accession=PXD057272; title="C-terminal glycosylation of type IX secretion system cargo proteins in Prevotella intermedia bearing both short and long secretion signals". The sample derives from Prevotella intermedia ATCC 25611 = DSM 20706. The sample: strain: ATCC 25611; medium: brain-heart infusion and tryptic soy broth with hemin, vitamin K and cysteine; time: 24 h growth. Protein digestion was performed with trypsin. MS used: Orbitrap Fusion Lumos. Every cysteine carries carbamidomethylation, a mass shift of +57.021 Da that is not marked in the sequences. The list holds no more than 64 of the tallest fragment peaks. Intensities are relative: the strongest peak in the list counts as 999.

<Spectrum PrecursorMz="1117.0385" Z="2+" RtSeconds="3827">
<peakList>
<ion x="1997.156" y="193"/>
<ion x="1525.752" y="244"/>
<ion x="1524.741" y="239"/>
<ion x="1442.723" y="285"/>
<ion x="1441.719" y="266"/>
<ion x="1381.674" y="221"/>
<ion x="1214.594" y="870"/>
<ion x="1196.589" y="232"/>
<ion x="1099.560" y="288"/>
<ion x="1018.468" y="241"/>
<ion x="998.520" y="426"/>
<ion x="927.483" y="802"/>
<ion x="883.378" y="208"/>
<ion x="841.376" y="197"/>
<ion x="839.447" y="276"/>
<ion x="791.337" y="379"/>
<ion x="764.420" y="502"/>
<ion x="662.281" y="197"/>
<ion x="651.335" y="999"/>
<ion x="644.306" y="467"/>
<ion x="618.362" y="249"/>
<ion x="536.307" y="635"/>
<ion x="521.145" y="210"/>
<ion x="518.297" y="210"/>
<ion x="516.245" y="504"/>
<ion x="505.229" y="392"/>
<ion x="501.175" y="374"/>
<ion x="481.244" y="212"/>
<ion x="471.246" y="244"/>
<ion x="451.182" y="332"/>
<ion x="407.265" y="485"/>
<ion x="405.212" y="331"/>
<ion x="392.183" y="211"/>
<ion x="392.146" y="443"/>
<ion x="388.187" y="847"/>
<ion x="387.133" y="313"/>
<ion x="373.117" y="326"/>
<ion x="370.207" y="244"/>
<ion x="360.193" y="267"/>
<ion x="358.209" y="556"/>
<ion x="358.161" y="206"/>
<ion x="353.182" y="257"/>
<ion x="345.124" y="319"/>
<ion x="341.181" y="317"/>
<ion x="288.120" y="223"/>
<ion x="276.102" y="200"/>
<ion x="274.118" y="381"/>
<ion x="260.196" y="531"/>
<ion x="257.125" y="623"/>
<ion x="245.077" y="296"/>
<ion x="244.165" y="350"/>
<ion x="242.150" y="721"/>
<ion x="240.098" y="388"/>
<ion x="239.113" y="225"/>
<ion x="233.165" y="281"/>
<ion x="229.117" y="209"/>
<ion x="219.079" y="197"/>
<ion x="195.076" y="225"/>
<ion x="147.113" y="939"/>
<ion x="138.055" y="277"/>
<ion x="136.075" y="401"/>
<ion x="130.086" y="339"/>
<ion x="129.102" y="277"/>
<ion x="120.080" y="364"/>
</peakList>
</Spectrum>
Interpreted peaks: 147.113: y1 +K | 260.196: y2 +I | 407.265: y3 +F | 536.307: y4 +E | 651.335: y5 +D | 764.420: y6 +I | 927.483: y7 +Y | 998.520: y8 +A | 1099.560: y9 +T | 1214.594: y10 +D | 1441.719: y12 +NI | 405.212: b3 +QYL | 129.102: y1-H2O | 130.086: y1-NH3 | 518.297: y4-H2O | 1196.589: y10-H2O | 274.118: b2-H2O | 388.187: b3-NH3 | 516.245: b4-NH3 | 644.306: b5-NH3 | 229.117: internal-ID | 242.150: internal-LQ | 245.077: internal-DE | 257.125: internal-QQ | 288.120: internal-DTA | 358.161: internal-IDE | 370.207: internal-LQQ | 392.146: internal-DEF | 392.183: internal-YID | 451.182: internal-DTAY | 505.229: internal-IDEF | 120.080: F immonium | 136.075: Y immonium | 1442.723: y12 isotope
Possible sequences:
  QYLQQMNIDTAYIDEFIK 90%
Molecular formula: C101H153N23O32S | Calculated monoisotopic mass: 2232.0773 Da | Mass error: -6.6 ppm | Intensity explained: 65% | Backbone bonds with an ion: 12 of 17 | Measured neutral mass: 2232.062 Da